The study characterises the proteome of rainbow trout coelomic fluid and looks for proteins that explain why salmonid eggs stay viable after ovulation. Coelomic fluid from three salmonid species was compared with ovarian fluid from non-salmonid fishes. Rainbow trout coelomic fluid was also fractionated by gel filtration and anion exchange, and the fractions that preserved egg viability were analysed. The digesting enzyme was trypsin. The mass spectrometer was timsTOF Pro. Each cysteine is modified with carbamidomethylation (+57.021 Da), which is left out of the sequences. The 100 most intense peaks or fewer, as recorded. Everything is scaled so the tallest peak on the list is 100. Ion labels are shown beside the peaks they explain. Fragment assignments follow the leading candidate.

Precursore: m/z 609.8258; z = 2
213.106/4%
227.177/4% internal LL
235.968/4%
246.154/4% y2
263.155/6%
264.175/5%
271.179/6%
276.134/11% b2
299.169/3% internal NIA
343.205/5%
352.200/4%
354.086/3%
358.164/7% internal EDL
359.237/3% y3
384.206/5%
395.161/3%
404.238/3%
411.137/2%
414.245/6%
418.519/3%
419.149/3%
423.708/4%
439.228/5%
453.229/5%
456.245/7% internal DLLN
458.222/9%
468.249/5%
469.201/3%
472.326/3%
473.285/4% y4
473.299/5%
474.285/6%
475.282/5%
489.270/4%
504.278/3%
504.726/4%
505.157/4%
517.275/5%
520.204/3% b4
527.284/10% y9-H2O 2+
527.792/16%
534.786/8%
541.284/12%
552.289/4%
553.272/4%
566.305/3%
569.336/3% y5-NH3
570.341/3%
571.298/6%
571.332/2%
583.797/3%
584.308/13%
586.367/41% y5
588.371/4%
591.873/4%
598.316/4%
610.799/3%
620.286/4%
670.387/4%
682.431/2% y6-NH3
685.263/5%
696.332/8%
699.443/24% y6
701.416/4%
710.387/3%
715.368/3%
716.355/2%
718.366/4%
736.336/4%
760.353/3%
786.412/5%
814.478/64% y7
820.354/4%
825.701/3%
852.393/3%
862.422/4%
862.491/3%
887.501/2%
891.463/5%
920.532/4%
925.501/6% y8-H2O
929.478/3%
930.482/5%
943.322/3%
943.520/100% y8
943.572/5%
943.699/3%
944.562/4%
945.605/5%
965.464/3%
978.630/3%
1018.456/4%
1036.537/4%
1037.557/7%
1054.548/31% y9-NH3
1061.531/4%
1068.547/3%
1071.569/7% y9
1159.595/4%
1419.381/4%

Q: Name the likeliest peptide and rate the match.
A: FQEDLLNIAR
Certainty: firm, 99%